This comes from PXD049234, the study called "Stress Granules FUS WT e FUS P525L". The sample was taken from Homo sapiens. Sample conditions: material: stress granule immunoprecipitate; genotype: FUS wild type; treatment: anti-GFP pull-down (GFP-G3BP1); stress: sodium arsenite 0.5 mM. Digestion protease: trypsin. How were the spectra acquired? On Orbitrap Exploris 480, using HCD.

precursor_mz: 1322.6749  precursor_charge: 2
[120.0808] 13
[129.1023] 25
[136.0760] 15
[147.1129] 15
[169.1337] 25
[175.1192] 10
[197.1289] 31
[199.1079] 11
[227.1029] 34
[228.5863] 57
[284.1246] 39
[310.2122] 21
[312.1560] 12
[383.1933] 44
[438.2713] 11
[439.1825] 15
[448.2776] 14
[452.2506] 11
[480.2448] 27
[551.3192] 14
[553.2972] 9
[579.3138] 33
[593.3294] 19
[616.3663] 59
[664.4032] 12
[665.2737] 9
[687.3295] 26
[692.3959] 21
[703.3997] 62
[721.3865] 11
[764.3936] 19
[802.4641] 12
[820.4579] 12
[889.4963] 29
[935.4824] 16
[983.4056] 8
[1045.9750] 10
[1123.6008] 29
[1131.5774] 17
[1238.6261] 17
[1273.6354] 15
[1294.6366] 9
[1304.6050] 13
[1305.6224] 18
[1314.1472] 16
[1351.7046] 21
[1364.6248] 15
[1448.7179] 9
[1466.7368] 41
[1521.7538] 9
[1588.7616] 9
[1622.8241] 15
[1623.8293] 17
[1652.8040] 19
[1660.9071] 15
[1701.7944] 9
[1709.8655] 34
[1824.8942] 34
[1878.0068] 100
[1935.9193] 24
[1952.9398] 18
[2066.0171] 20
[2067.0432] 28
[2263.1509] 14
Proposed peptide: VPADPVLQDSGVDLDSFSVSPASTLK - very high, 99%
Mods: none | Monoisotopic mass: 2643.3279 Da | Bond coverage: 18 of 25 | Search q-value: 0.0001 | Species: Homo sapiens | Observed mass: 2643.335 Da | Residues whose order the peaks leave open: V1-P2, A3-D4, G11-V12, S16-F17, P21-A22, S23-L25
What each peak is: y7 = 703.3997; y6 = 616.3663; b4 = 383.1933; y14 = 1466.7368; internal PAD = 284.1246; y17 = 1709.8655; y18 = 1824.8942; b6 = 579.3138; b2 = 197.1289; y11 = 1123.6008; y9 = 889.4963; b5 = 480.2448; a2 = 169.1337; y1-H2O = 129.1023; y19-NH3 = 1935.9193; y13 = 1351.7046; b7 = 692.3959; internal PVL = 310.2122; y20 = 2066.0171; internal PADPVL = 593.3294; y19 = 1952.9398; y16 isotope = 1623.8293; y22(2+) = 1131.5774; y12 = 1238.6261; parent-NH3(2+) = 1314.1472; b9 = 935.4824; y16 = 1622.8241; y1 = 147.1129; a6 = 551.3192; y4 = 448.2776; Imm-F = 120.0808; b8 = 820.4579; internal DPV = 312.1560; a7 = 664.4032; y8 = 802.4641; a5 = 452.2506; internal PVLQ = 438.2713; internal PVLQD = 553.2972; y14-H2O = 1448.7179; b15 = 1521.7538